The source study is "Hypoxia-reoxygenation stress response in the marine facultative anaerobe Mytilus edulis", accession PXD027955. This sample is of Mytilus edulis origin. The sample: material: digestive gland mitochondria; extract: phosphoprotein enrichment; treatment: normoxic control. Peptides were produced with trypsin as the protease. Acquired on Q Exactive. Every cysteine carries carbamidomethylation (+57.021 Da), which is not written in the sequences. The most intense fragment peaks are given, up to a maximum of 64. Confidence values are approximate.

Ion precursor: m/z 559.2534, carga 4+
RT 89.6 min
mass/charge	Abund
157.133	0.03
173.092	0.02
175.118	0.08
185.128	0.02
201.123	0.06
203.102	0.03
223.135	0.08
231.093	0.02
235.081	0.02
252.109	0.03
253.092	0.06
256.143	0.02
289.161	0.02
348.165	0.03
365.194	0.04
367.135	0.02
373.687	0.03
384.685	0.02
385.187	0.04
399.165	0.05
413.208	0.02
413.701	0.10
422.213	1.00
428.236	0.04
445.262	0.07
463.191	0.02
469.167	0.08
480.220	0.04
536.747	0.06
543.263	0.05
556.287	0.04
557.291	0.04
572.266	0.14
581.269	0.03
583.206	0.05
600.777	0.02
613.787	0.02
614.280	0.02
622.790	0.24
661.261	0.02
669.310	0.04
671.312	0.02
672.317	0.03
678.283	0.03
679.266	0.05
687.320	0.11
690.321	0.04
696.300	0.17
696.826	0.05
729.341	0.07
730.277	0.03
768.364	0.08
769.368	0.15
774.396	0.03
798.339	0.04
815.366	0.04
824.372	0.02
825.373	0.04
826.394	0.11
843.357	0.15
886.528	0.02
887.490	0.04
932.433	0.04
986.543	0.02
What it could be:
* LNHDTDFFTANDPWDNRR (high)
PTMs: none | Molecular formula: C97H136N30O32 | Monoisotopic mass: 2232.9937 Da | Mass error: -4.1 ppm | Backbone bonds with an ion: 11 of 17 | From protein: 1,4-alpha-glucan branching enzyme (MEDL_23370, A0A8S3RKR2) | Organism: Mytilus edulis | Observed mass: 2232.984 Da | Stretches of unproven order: L1-H3, D6-F7, N11-D12, W14-D15, N16-R17
Annotated peaks:
ion	m/z
TA internal	173.092
y1+	175.118
y3++	223.135
NH internal	252.109
HD internal	253.092
b3-NH3+	348.165
b3+	365.194
NHD internal	367.135
y5++	373.687
DPW internal	399.165
y6-H2O++	413.208
y6-NH3++	413.701
y6++	422.213
y3-NH3+	428.236
y3+	445.262
b4-NH3+	463.191
HDTD internal	469.167
b4+	480.220
y8++	536.747
y4-NH3+	543.263
y9++	572.266
b5+	581.269
y10-H2O++	613.787
y10-NH3++	614.280
y10++	622.790
PWDNR internal	669.310
b6-H2O+	678.283
b6-NH3+	679.266
y11-H2O++	687.320
y5-NH3+	729.341
a7+	815.366
y6-NH3+	826.394
b7+	843.357